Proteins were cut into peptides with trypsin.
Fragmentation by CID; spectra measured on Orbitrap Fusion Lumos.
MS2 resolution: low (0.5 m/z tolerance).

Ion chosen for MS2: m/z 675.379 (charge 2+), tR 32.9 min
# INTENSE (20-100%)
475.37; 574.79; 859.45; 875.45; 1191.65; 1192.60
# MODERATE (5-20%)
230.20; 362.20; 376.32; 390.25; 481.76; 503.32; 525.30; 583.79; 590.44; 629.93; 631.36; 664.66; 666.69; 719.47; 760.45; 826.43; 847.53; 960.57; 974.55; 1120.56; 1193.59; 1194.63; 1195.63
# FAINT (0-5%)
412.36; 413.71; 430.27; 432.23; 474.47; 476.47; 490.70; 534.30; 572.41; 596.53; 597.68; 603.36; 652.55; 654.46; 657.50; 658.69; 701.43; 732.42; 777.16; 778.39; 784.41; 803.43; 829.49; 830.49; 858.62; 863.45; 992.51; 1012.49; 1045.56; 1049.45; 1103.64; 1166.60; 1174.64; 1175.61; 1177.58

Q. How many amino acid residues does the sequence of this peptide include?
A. 7 amino acid residues.

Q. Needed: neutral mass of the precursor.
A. The expression (m/z − 1.00728) × 2 evaluates to 1348.743 Da.

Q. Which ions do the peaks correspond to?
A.
mz,ion
376.32,y1 +K[+229.1629]
590.44,y3 +DV
719.47,y4 +E
847.53,y5 +Q
960.57,y6 +L
390.25,b1 +[+229.1629]-C[+57.0215]
503.32,b2 +L
631.36,b3 +Q
760.45,b4 +E
875.45,b5 +D
974.55,b6 +V
701.43,y4-18
829.49,y5-18
830.49,y5-17
362.20,a1
603.36,a3
732.42,a4
475.37,y2 or a2
666.69,p-18^2+

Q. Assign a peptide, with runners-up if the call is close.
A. [+229.1629]-C[+57.0215]LQEDVK[+229.1629] (very high, 99%)

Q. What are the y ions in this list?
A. y1, y3, y4, y5 and y6.

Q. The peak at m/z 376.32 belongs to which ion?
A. You are looking at y1 at m/z 376.32, which corresponds to the last residue (K), charge 1+.

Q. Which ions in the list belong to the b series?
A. b1, b2, b3, b4, b5 and b6.

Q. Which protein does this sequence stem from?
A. HAUS augmin-like complex subunit 1 (HAUS1, Q96CS2), residues 156 to 162.